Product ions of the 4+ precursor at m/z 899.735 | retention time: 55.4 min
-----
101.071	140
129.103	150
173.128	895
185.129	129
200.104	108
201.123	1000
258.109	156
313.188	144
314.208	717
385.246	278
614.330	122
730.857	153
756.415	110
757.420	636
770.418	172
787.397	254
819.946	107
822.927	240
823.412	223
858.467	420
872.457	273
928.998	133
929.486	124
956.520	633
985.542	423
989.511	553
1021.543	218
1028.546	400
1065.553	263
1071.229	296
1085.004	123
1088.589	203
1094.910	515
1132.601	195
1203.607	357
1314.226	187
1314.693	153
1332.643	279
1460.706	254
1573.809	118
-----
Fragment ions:
101.071 Q immonium
173.128 a2
185.129 int(LA)
200.104 int(AQ)
201.123 b2
258.109 int(QE)
313.188 int(LAQ)
314.208 b3
385.246 b4
614.330 int(PGSPFK)
730.857 y12^2+
757.420 y6
787.397 y13^2+
822.927 y14^2+
858.467 y7
872.457 y15^2+
928.998 y16^2+
956.520 y26^3+
985.542 y27^3+
989.511 y8
1021.543 y18^2+
1028.546 y28^3+
1071.229 y29^3+
1088.589 y9
1094.910 y30^3+
1132.601 y31^3+
1203.607 y10
1332.643 y11
1460.706 y12
1573.809 y13
Likeliest peptide: SLLAQESPGSPFKVINALVALQEDVMTPEDKIR, probability 99%
Molecular formula: C159H263N41O51S; Calculated mass: 3594.8967 Da; Cleavages seen: 18 of 32; Protein: Peptidoglycan glycosyltransferase (Celly_0779, F0RCD4); Residues: 298-330; Measured neutral mass: 3594.911 Da; Order not fixed by the main ion series: S1-L2, P8-I15, N16-A17, P28-R33

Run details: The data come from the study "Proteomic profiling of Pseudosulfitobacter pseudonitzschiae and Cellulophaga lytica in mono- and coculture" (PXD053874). The study covers Cellulophaga lytica and Pseudosulfitobacter pseudonitzschiae. Recorded for this sample: material: cells from agar colonies; medium: RMAR agar (1.2% agar). Digested with trypsin. Instrument: Orbitrap Exploris 480; fragmentation: HCD.